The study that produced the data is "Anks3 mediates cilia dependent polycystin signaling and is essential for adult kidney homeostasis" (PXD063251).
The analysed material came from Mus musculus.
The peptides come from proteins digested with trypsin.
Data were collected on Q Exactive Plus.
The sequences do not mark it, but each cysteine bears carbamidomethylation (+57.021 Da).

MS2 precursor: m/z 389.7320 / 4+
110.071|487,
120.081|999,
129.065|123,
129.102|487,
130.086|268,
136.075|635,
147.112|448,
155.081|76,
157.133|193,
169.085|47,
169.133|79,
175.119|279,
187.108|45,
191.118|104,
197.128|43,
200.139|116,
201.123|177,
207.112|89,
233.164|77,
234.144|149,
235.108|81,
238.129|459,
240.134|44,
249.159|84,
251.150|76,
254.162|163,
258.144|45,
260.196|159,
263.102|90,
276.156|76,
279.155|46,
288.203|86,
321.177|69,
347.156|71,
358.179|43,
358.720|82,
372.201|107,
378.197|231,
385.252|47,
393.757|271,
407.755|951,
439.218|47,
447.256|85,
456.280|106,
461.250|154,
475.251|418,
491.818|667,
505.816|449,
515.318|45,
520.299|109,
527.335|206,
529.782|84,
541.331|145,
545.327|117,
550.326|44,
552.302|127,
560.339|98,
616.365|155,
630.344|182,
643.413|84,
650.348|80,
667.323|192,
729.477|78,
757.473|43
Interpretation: PRPPRPLPVAPGSSK
Confidence: almost certain
Modifications: none; Molecular formula: C70H118N22O18; Calculated mass: 1554.8994 Da; Precursor mass error: -0.4 ppm; Intensity explained: 36%; Bond coverage: 9 of 14; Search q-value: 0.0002; Protein: Phosphatidylinositol 3-kinase regulatory subunit alpha (Pik3r1, P26450); Residues: 89-103; Stretches of unproven order: P1-R2, P3-L7
Interpreted peaks:
y1-H2O 129.102
y1-NH3 130.086
y1 147.112
y2 234.144
y5(2+) 238.129
b2 254.162
y3 321.177
y4 378.197
b7(2+) 407.755
b8(2+) 456.280
y5 475.251
b9(2+) 505.816
b10(2+) 541.331